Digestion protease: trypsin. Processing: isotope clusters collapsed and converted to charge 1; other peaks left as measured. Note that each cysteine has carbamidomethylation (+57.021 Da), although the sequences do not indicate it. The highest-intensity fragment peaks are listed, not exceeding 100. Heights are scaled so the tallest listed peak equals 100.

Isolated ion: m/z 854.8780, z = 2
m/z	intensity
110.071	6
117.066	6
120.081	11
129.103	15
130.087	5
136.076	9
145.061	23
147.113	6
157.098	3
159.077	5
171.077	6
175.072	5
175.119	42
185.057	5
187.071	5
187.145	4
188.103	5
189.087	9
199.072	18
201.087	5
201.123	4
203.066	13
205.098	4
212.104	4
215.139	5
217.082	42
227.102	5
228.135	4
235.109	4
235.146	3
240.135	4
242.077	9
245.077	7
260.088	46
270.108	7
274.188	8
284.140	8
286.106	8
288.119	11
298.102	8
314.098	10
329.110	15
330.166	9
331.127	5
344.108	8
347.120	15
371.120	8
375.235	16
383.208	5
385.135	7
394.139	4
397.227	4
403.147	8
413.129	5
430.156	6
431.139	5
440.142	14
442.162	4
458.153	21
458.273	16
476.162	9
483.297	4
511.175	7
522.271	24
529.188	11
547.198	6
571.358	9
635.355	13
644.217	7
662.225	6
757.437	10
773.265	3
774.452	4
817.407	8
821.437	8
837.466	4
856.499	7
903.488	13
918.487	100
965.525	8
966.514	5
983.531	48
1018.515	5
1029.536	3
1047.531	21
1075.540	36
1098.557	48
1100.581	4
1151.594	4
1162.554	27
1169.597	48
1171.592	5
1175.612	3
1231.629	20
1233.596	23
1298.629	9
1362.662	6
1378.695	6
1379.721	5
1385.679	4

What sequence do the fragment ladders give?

A neutral mass of 1707.741 Da follows from the precursor at m/z 854.8780 with charge 2+.

y series, read from the C-terminus, starting from water plus a proton (19.018):
y1 175.119: +156.101 = R
y2 274.188: +99.069 = V
y3 375.235: +101.047 = T
y4 522.271: +147.036 = M(+15.99)
y5 635.355: +113.084 = L/I
y6 821.437: +186.082 = W
y7 918.487: +97.050 = P
y8 1047.531: +129.044 = E
y9 1162.554: +115.023 = D
y10 1233.596: +71.042 = A
End of the y ladder to MH+: 475.15 = a gap that this step does not resolve

b series, reading in from the N-terminus, initial value a proton (1.007):
b2 145.061: +144.054 = tentatively G + S, order unknown
b3 260.088: +115.027 = D
b4 347.120: +87.032 = S
b5 476.162: +129.042 = E
b6 547.198: +71.036 = A
b7 662.225: +115.027 = D

Partial sequence: [gap 144.054]DSEADEPWLM[Oxidation]TVR. Read L as L or I.

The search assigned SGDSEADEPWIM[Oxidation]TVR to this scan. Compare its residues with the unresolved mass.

The gap of 144.054 is SG, calculated 144.053.
Its calculated mass is 1707.741 Da, and the precursor gives 1707.741.

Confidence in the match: firm, 99%
Ion assignments: 175.119 -> y1; 274.188 -> y2; 375.235 -> y3; 522.271 -> y4; 635.355 -> y5; 821.437 -> y6; 918.487 -> y7; 1047.531 -> y8; 1162.554 -> y9; 1233.596 -> y10; 145.061 -> b2; 260.088 -> b3; 347.120 -> b4; 476.162 -> b5; 547.198 -> b6; 662.225 -> b7; 458.273 -> y4-CH4SO; 571.358 -> y5-CH4SO; 757.437 -> y6-CH4SO; 983.531 -> y8-CH4SO; 1098.557 -> y9-CH4SO; 1169.597 -> y10-CH4SO; 1385.679 -> y12-CH4SO; 242.077 -> b3-H2O; 329.110 -> b4-H2O; 458.153 -> b5-H2O; 529.188 -> b6-H2O; 644.217 -> b7-H2O; 773.265 -> b8-H2O; 117.066 -> a2; 159.077 -> int. AD-CO; 175.072 -> int. DS-CO; 185.057 -> int. DS-H2O; 187.071 -> int. AD; 189.087 -> int. SE-CO; 199.072 -> int. SE-H2O; 201.087 -> int. EA; 201.123 -> int. TV; 203.066 -> int. DS; 217.082 -> int. SE; 227.102 -> int. EP; 245.077 -> int. DE; 270.108 -> int. SEA-H2O; 284.140 -> int. PW; 288.119 -> int. SEA; 403.147 -> int. DSEA